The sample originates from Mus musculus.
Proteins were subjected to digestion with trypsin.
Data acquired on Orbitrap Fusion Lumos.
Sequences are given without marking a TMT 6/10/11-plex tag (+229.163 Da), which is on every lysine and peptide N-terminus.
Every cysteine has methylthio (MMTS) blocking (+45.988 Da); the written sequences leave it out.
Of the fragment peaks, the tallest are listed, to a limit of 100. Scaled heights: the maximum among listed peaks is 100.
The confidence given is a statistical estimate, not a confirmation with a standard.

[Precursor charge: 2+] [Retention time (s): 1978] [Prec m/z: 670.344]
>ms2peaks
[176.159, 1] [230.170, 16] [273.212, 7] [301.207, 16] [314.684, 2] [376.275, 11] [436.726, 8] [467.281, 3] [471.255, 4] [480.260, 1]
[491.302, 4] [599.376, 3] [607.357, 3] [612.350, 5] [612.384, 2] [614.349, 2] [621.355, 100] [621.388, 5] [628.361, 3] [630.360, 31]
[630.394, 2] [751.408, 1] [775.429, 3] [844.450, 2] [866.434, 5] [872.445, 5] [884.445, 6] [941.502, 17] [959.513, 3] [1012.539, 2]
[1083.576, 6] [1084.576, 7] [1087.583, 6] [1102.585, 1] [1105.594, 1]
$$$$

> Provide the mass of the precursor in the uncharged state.
Take the m/z, subtract 1.00728, multiply what remains by 2, and you get 1338.673 Da.

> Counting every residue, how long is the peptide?
7 amino acid residues.

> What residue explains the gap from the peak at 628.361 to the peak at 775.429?
The residue matching the gap of 147.068 is phenylalanine (F), residue mass 147.068.

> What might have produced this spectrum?
APS(+79.97)FHDK, 99%

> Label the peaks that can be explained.
621.355 parent-98(2+), 941.502 y6-98, 230.170 tag ion, 301.207 b1, 376.275 y1, 273.212 a1, 866.434 b6-98, 491.302 y2, 471.255 y6-98(2+), 467.281 b3-98, 775.429 y4, 628.361 y3, 844.450 y5-98, 614.349 b4-98, 751.408 b5-98

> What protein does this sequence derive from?
Cytochrome c oxidase subunit 7B, mitochondrial (Cox7b, P56393), residues 30 to 36.

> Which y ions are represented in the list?
y1, y2, y3 and y4.

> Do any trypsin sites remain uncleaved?
It has none.

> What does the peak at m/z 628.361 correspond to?
The signal at m/z 628.361 corresponds to y3, namely the last 3 residues (HDK), charge 1+.